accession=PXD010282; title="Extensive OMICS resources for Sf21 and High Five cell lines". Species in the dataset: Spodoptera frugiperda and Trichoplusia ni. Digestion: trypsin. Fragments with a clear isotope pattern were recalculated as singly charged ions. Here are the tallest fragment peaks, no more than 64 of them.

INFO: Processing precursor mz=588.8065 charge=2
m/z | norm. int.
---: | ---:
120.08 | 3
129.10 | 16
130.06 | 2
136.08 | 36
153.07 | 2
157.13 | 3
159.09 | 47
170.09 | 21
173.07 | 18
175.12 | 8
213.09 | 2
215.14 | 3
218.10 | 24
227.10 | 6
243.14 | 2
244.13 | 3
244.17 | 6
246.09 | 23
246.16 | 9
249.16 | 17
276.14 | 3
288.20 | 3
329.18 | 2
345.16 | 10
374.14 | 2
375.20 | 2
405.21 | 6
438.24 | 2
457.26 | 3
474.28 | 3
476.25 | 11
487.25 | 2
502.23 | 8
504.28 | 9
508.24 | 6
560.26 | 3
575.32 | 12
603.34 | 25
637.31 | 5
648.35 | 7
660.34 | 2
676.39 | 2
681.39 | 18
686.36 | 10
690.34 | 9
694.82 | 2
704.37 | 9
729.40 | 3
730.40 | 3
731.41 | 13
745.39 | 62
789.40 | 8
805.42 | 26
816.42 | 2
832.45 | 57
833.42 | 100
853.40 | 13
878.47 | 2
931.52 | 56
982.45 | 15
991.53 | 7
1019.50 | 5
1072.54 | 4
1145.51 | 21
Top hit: NMVTQVVTER
Conf.: firm
Alternatives: none in contention
Molecular formula: C48H85N15O17S; Calculated mass: 1175.5969 Da; Mass error: +1.3 ppm; Matched intensity: 26%; Cleavages seen: 6 of 9; Observed mass: 1175.598 Da; Stretches of unproven order: N1-M2, Q5-V6, T8-E9
Ion assignments: [(832.45, "y7"), (931.52, "y8"), (218.10, "a2"), (246.09, "b2"), (731.41, "y6"), (345.16, "b3"), (504.28, "y4"), (175.12, "y1"), (405.21, "y3"), (457.26, "y8-H2O++"), (487.25, "y4-NH3"), (329.18, "internal-VTQ")]